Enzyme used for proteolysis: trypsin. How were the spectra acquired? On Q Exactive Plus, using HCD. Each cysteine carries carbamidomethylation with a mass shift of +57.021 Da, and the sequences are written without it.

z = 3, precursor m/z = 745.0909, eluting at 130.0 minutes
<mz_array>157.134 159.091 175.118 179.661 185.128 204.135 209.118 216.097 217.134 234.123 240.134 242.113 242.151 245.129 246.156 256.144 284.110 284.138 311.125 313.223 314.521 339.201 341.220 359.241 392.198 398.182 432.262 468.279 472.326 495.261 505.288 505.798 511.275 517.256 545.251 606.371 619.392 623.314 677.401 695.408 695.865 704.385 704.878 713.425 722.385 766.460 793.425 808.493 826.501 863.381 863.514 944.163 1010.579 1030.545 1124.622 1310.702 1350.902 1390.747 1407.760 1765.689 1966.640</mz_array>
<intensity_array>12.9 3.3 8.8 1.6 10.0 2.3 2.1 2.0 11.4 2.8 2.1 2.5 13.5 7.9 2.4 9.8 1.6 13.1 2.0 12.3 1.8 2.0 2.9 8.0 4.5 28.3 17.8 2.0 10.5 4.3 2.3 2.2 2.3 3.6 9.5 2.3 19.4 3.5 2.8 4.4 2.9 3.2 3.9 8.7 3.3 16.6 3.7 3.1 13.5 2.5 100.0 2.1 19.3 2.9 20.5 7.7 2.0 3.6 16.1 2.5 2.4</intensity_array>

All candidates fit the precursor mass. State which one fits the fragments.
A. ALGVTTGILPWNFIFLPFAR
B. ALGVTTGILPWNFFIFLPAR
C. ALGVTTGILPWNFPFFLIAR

C - ALGVTTGILPWNFPFFLIAR. Compare the matched b and y ions: 15 for A, 15 for B and 19 for C.

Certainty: near certain, 99%
Annotation: y7+ at 863.514, internal-PWN at 398.182, y9+ at 1124.622, y5+ at 619.392, y8+ at 1010.579, y7++ at 432.262, y6+ at 766.460, y11+ at 1407.760, b3+ at 242.151, b9+ at 826.501, internal-PW at 284.138, a2+ at 157.134, a4+ at 313.223, internal-FP-CO at 217.134, y4+ at 472.326, b2+ at 185.128, internal-PW-CO at 256.144, internal-PWNF at 545.251, y1+ at 175.118, b8+ at 713.425, y3+ at 359.241, internal-FP at 245.129, y10+ at 1310.702, internal-FPF at 392.198, b8-H2O+ at 695.408, y11-NH3+ at 1390.747, W immonium at 159.091, y11++ at 704.385, b9-H2O+ at 808.493, b4+ at 341.220, y11-NH3++ at 695.865, y2+ at 246.156, y8++ at 505.798